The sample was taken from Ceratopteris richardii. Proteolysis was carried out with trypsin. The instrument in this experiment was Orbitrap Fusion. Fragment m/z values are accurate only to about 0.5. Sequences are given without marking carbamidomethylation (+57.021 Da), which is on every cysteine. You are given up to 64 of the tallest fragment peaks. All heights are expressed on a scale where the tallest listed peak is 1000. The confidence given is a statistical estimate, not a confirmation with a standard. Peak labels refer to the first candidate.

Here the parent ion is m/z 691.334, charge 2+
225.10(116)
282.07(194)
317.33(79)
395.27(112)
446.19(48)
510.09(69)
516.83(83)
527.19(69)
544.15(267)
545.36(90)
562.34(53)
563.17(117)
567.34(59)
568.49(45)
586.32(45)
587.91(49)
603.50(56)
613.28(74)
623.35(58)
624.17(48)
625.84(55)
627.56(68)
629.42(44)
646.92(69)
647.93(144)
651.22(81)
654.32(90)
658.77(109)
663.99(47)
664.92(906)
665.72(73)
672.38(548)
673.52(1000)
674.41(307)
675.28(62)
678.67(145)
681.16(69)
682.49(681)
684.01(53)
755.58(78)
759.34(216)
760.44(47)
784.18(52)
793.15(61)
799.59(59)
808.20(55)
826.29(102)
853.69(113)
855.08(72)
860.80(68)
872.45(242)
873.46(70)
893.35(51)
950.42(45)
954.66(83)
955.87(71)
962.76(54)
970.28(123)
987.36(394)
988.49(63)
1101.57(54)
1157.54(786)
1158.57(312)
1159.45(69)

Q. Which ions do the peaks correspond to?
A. 225.10 b2, 282.07 b3, 395.27 b4, 510.09 b5, 623.35 b6, 647.93 y12++, 654.32 y6-H2O, 672.38 y6, 682.49 prec-H2O++, 759.34 y7, 760.44 y7 iso1, 872.45 y8, 873.46 y8 iso1, 987.36 y9, 988.49 y9 iso1, 1157.54 y11, 1158.57 y11 iso1

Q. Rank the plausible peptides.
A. {"SHGIDLSTYSSSK": "99%"}

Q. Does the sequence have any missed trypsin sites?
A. No site was missed.